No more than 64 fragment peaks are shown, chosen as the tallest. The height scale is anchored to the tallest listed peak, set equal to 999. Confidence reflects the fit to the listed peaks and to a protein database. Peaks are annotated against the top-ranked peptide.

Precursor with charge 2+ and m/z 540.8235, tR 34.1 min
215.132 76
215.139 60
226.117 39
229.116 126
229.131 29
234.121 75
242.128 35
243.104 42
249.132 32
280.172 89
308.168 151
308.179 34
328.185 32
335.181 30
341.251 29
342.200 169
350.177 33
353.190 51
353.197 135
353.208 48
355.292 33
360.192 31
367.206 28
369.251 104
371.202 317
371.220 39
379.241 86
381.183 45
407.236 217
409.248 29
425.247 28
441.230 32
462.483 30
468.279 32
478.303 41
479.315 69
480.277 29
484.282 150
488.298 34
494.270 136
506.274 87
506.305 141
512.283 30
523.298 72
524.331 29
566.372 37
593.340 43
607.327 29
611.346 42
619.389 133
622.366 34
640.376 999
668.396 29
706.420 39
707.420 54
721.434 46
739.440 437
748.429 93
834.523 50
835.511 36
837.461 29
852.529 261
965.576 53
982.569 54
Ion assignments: 371.20 y(3) +HSK, 484.28 y(4) +L, 640.38 y(6) +VG, 739.44 y(7) +V, 852.53 y(8) +L, 229.12 b(2) +VE, 342.20 b(3) +L, 353.19 y(3)-H2O, 523.30 y(5)-H2O, 622.37 y(6)-H2O, 721.43 y(7)-H2O, 834.52 y(8)-H2O, 835.51 y(8)-NH3, 308.17 int GLH, 407.24 int VGLH
Assignment: VELVVGLHSK
Estimated probability: 98%
Other contenders: n/a
Theoretical neutral mass: 1079.6339 Da; Precursor error: -1.3 ppm; Bond coverage: 5 of 9; Residues whose order the peaks leave open: V1-E2, V5-G6, H8-K10

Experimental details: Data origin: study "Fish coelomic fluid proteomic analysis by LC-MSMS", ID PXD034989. The proteins underwent trypsin digestion. The peptides were measured on timsTOF Pro.